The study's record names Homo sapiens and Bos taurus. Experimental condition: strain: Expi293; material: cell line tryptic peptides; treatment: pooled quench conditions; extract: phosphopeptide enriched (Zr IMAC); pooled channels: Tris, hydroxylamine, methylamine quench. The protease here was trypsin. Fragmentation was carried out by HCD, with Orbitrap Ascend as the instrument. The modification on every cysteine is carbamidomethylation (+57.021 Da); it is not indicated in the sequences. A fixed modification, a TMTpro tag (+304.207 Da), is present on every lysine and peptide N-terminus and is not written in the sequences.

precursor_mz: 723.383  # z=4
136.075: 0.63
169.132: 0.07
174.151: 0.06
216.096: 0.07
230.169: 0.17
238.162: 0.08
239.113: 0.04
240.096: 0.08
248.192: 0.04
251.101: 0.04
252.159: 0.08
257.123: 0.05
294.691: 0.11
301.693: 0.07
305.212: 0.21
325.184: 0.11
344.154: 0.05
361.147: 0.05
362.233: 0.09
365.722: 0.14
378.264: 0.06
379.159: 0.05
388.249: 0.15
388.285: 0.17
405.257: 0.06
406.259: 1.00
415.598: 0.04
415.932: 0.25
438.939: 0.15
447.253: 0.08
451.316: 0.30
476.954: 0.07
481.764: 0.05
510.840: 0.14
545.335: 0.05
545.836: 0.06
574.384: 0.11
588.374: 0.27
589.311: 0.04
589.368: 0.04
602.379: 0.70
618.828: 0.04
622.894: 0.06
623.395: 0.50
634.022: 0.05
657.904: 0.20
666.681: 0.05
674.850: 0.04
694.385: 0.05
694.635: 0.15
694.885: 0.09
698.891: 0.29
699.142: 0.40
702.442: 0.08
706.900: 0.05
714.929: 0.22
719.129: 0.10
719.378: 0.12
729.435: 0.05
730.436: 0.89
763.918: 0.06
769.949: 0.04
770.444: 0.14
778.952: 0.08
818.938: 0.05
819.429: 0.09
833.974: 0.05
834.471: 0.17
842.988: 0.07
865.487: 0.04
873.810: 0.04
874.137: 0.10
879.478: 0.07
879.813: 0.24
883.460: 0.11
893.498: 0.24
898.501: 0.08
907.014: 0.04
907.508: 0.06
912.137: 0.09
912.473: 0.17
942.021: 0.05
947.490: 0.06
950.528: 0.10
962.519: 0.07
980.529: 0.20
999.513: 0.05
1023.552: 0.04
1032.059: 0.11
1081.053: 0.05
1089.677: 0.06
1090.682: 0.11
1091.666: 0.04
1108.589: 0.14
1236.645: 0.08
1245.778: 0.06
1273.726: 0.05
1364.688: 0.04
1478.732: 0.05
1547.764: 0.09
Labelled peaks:
m/z 451.316: y1 +K
m/z 588.374: y2 +H
m/z 294.691: y2++
m/z 510.840: y3++ +K
m/z 1245.778: y5 +PQ
m/z 623.395: y5++
m/z 415.932: y5+++
m/z 706.900: y6++ +S(ph)
m/z 763.918: y7++ +N
m/z 999.513: y11++
m/z 666.681: y11+++
m/z 1081.053: y12++ +Y
m/z 406.259: b1 +T
m/z 602.379: b3 +PV
m/z 730.436: b4 +Q
m/z 893.498: b5 +Y
m/z 980.529: b6 +S
m/z 1108.589: b7 +Q
m/z 1236.645: b8 +Q
m/z 1478.732: b10 +QN
m/z 657.904: y6-H3PO4++
m/z 714.929: y7-H3PO4++
m/z 778.952: y8-H3PO4++
m/z 818.938: y8-H2O++
m/z 819.429: y8-NH3++
m/z 842.988: y9-H3PO4++
m/z 883.460: y9-NH3++
m/z 907.014: y10-H3PO4++
m/z 947.490: y10-NH3++
m/z 950.528: y11-H3PO4++
m/z 1032.059: y12-H3PO4++
m/z 962.519: b6-H2O
m/z 1547.764: b11-H3PO4
m/z 378.264: a1
m/z 574.384: a3
m/z 702.442: a4
m/z 698.891: precursor-H3PO4++++
m/z 719.129: precursor-NH3++++
m/z 216.096: int SQ
m/z 251.101: int YS
m/z 257.123: int QQ
m/z 325.184: int PVQ
m/z 344.154: int SQQ
m/z 361.147: int QYS-H2O
m/z 379.159: int QYS
m/z 136.075: imm Y
m/z 305.212: whole tag
m/z 699.142: precursor-H3PO4++++ M+1
m/z 719.378: precursor-NH3++++ M+1
m/z 907.508: y10-H3PO4++ M+1
Peptide matches: {"TPVQYSQQQNS(ph)PQKHK": 0.99}
Formula: C105[13C]21H204N29[15N]6O39P
Calculated monoisotopic mass: 2889.5320 Da
Bond coverage: 13 of 15
From protein: Proliferation marker protein Ki-67 (MKI67, P46013)
Precursor neutral mass: 2889.503 Da
Stretches of unproven order: P2-V3, P12-Q13